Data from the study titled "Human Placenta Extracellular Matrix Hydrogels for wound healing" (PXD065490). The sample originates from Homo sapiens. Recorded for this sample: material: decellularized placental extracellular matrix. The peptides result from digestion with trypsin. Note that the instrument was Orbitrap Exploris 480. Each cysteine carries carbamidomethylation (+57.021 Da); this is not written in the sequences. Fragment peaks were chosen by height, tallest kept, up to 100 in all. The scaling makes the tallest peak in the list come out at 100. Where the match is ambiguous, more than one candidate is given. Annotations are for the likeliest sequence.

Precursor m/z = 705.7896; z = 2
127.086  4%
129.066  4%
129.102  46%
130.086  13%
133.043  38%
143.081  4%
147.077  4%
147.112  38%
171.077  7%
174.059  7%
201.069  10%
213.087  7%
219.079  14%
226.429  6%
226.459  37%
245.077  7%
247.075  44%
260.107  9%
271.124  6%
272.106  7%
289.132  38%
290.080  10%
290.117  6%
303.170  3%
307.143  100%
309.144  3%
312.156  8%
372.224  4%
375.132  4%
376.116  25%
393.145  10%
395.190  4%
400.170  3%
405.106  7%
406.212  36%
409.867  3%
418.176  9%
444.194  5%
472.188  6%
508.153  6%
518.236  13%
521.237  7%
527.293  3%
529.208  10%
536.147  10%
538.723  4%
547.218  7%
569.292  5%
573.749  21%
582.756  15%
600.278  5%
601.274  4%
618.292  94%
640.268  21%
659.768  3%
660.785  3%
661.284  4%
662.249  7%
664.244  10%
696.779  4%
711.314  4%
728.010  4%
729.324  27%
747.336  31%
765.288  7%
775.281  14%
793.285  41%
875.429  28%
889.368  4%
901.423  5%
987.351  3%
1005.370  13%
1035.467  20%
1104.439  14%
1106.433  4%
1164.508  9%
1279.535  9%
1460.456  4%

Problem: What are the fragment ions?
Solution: y1 +K (147.112), y2 +C (307.143), y3 +V (406.212), y4 +D (521.237), y5 +P (618.292), y6 +E (747.336), y7 +K (875.429), y8 +C (1035.467), y8²⁺ (518.236), y9 +E (1164.508), y9²⁺ (582.756), y10 +D (1279.535), y10²⁺ (640.268), b2 +MD (247.075), b3 +E (376.116), b4 +C (536.147), b5 +K (664.244), b6 +E (793.285), b8 +PD (1005.370), b9 +V (1104.439), y1-H2O (129.102), y1-NH3 (130.086), y2-H2O (289.132), y2-NH3 (290.117), y5-H2O (600.278), y5-NH3 (601.274), y6-H2O (729.324), y9-H2O²⁺ (573.749), b6-H2O (775.281), b8-H2O (987.351), a2 (219.079), a4 (508.153), a6 (765.288), p-H2O²⁺ (696.779), int PD (213.087), int DE (245.077), int VC (260.107), int EC (290.080), int PDV (312.156), int DVC (375.132), int DEC (405.106), int ECK (418.176), int PDVC (472.188), int ECKE (547.218), Imm-C(cam) (133.043)

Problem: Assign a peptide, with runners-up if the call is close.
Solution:
  MDECKEPDVCK, firm, 99%